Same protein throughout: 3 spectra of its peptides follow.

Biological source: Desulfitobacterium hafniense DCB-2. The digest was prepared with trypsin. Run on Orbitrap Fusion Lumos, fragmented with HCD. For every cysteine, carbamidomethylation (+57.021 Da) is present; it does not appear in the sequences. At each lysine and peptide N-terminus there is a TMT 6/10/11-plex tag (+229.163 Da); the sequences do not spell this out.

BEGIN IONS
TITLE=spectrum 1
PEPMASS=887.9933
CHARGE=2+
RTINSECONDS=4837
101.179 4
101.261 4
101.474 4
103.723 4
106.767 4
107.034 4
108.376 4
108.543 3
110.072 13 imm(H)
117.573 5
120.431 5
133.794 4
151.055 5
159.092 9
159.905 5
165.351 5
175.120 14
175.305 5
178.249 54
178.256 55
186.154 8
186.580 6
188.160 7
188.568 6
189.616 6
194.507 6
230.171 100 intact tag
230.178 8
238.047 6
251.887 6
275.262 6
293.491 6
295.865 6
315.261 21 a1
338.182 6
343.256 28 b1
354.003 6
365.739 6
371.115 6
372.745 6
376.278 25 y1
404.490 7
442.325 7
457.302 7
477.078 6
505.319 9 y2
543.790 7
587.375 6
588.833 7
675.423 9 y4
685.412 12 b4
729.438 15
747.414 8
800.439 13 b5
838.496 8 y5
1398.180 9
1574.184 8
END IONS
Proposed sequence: ILNDDHYGLEK
Estimated confidence: 99%
Alternatives: none found

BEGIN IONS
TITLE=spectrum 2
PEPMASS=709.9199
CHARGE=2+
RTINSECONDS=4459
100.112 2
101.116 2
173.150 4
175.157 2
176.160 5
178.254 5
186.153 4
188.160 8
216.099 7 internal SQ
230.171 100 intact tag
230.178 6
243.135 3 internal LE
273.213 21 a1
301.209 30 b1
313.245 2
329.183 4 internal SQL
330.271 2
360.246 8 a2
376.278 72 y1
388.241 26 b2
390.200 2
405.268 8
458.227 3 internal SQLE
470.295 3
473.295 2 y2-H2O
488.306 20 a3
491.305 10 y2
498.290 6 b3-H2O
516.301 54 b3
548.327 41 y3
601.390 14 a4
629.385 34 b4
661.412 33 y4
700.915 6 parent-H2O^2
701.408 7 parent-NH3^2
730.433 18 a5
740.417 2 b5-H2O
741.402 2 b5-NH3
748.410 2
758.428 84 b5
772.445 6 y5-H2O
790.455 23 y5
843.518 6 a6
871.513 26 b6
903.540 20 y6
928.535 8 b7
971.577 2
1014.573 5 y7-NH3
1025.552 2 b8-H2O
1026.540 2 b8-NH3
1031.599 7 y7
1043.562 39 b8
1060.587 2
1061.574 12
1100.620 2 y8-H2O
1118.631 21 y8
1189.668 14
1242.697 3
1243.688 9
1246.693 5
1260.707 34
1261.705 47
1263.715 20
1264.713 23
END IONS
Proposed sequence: ASQLEIGDK
Estimated confidence: 99%
Alternatives: none found

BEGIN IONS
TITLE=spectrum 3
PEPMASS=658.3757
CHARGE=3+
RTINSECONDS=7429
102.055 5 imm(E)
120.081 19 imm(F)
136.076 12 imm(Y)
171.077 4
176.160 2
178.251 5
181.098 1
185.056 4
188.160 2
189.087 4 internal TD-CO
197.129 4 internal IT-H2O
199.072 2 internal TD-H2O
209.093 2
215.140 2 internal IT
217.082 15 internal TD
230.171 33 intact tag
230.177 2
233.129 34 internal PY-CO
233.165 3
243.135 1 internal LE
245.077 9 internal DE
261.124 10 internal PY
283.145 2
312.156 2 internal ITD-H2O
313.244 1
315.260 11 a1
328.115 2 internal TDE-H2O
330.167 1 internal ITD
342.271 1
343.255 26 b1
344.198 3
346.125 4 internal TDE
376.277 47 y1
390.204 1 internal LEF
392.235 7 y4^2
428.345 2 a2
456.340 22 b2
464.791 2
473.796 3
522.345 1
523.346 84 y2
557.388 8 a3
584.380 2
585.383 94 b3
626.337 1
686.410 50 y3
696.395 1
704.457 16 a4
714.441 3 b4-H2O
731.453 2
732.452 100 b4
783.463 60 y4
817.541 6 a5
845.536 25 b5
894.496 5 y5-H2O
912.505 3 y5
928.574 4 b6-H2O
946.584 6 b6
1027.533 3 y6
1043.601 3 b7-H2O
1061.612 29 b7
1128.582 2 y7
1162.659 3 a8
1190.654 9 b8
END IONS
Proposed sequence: ILEFITDEPYFK
Estimated confidence: 99%
Alternatives: none found

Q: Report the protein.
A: Lon protease (lon, B8FVH1).

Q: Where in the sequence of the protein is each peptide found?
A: ILEFITDEPYFK (96-107), ILNDDHYGLEK (316-326), ASQLEIGDK (516-524).

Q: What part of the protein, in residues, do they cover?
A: The peptides cover 32 of the 804 residues, i.e. 4%.